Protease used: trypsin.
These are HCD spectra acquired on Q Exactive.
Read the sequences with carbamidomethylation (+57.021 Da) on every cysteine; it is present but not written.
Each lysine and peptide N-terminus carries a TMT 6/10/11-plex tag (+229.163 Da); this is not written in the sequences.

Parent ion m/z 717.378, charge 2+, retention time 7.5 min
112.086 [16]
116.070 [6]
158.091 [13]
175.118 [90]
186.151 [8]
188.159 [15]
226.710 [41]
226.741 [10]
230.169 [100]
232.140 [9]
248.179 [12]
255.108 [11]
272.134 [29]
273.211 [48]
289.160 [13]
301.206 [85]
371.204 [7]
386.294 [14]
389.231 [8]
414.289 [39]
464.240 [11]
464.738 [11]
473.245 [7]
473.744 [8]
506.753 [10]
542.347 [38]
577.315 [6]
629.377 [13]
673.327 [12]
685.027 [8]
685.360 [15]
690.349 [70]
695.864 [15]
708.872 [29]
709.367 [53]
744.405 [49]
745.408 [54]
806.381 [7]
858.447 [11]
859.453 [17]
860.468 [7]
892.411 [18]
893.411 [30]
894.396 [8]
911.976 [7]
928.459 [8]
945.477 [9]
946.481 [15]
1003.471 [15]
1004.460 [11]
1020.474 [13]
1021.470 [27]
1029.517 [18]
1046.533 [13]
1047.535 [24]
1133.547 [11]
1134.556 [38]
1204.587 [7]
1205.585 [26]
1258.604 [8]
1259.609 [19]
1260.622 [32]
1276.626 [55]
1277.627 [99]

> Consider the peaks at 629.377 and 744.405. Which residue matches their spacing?
The distance between the peaks is 115.028, which fits the residue mass of aspartate (D), 115.027.

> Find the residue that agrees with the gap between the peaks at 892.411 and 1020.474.
A difference of 128.063 is observed; it matches glutamine (Q), residue mass 128.059.

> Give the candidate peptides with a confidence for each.
ALQSDNSTVNR
ID confidence: 99%

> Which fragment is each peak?
Imm-R-NH3 = 112.086, y1-NH3 = 158.091, y1 = 175.118, intact tag = 230.169, y2-NH3 = 272.134, a1 = 273.211, y2 = 289.160, b1 = 301.206, y3-NH3 = 371.204, a2 = 386.294, b2 = 414.289, b3 = 542.347, b4 = 629.377, y6-NH3 = 673.327, y6 = 690.349, b5 = 744.405, b6 = 858.447, y8 = 892.411, b7-NH3 = 928.459, b7 = 945.477, y9 = 1020.474, b8 = 1046.533, y10 = 1133.547